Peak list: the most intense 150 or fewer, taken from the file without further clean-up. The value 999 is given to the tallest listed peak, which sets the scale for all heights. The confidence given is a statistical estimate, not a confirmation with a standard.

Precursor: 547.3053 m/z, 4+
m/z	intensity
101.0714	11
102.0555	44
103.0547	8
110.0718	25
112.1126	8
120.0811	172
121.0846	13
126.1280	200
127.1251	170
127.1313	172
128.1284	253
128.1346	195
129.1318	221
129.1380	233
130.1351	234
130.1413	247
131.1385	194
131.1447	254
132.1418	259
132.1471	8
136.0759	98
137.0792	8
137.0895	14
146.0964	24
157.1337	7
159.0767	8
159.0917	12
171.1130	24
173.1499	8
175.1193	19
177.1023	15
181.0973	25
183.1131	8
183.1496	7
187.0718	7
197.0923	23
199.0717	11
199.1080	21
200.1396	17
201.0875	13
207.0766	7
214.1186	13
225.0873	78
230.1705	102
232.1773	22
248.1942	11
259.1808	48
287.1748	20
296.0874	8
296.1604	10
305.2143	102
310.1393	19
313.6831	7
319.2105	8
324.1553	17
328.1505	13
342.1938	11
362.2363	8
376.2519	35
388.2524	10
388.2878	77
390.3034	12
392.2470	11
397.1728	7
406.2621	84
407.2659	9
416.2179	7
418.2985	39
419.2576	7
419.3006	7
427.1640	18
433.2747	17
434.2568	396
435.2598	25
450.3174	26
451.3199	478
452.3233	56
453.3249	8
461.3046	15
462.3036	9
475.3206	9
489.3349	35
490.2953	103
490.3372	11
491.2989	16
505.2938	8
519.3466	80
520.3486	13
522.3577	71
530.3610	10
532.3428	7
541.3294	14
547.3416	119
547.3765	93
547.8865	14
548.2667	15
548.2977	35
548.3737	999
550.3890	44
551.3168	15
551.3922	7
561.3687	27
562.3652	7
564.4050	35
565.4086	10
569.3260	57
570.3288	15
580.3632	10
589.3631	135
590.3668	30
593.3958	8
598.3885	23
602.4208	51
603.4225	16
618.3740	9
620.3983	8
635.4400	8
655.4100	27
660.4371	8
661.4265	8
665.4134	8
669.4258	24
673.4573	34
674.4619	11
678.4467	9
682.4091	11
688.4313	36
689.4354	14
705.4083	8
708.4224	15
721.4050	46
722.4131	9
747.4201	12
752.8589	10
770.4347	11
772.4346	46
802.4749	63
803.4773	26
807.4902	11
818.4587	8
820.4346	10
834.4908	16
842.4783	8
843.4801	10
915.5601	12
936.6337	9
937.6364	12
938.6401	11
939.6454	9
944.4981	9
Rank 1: [+304.2071]-ANVVNIPTESSDGFK[+304.2071]
Posterior probability: 99%
Molecular formula: C84[13C]14H158N20[15N]4O31
Calculated monoisotopic mass: 2185.1876 Da
Precursor error: +2.1 ppm
Explained intensity: 52%
Backbone bonds with an ion: 11 of 14
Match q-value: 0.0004
Precursor neutral mass: 2185.192 Da
Order not shown by the fragments: P7-E9
Fragment matches: y1 451.3199 | y2 598.3885 | y3 655.4100 | y4 770.4347 | y6 944.4981 | b1 376.2519 | b2 490.2953 | b3 589.3631 | b4 688.4313 | b5 802.4749 | b6 915.5601 | a3 561.3687 | a4 660.4371 | int. PTE-H2O 310.1393 | int. PTE 328.1505 | Imm-E 102.0555 | Imm-F 120.0811 | cleaved tag 305.2143 | tag reporter 126.1280 | tag reporter 127.1251 | tag reporter 127.1313 | tag reporter 128.1284 | tag reporter 128.1346 | tag reporter 129.1318 | tag reporter 129.1380 | tag reporter 130.1351 | tag reporter 130.1413 | tag reporter 131.1385 | tag reporter 131.1447 | tag reporter 132.1418 | tag reporter 132.1471 | Imm-F M+1 121.0846 | y1 M+1 452.3233 | y1 M+2 453.3249 | b2 M+1 491.2989 | b3 M+1 590.3668 | b4 M+1 689.4354 | b5 M+1 803.4773

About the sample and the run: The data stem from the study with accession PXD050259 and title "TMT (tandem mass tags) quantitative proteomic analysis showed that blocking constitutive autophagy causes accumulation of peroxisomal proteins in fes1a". The sample material stems from Arabidopsis thaliana. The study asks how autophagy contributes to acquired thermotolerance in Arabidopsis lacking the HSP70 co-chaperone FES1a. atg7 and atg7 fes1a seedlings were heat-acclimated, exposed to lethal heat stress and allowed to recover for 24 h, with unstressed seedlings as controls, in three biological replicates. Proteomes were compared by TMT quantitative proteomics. Recorded for this sample: material: seedlings; medium: MS solid medium. Digestion enzyme: trypsin. Spectra from Q Exactive HF, fragmentation method HCD.